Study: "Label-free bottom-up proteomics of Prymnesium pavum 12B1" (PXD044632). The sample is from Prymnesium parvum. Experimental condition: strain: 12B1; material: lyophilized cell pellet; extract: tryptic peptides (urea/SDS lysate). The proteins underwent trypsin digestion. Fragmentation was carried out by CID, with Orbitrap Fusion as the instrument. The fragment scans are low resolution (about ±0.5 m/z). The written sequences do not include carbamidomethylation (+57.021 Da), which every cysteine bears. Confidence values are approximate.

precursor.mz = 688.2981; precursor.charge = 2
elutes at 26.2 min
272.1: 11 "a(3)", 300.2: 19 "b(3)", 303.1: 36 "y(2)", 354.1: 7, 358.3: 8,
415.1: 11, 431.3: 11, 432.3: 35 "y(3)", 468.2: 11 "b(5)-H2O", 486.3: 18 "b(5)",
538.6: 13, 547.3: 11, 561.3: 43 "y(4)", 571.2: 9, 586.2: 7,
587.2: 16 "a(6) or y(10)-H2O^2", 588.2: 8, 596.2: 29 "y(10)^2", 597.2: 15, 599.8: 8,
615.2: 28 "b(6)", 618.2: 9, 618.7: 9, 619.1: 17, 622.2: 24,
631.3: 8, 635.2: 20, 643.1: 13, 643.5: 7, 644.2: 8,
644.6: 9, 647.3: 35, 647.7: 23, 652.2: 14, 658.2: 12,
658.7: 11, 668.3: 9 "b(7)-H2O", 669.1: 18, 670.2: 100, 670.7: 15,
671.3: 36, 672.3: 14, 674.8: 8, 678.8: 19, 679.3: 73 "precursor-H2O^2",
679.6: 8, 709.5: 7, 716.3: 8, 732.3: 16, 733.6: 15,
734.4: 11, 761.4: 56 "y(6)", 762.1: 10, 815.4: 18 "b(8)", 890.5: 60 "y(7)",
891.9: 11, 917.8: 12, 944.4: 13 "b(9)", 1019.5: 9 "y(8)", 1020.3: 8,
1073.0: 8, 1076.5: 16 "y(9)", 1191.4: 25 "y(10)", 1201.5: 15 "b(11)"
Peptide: LADGEEAEEEQR, 99%
Mods: none
Theoretical neutral mass: 1374.5899 Da
Precursor mass error: -6.0 ppm
Backbone bonds with an ion: 9 of 11
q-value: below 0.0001
Source protein: Peptidyl-prolyl cis-trans isomerase (AB1Y20_010031, A0AB34K390)
Species: Prymnesium parvum
Precursor neutral mass: 1374.582 Da
Order not fixed by the main ion series: L1-A2, A7-E8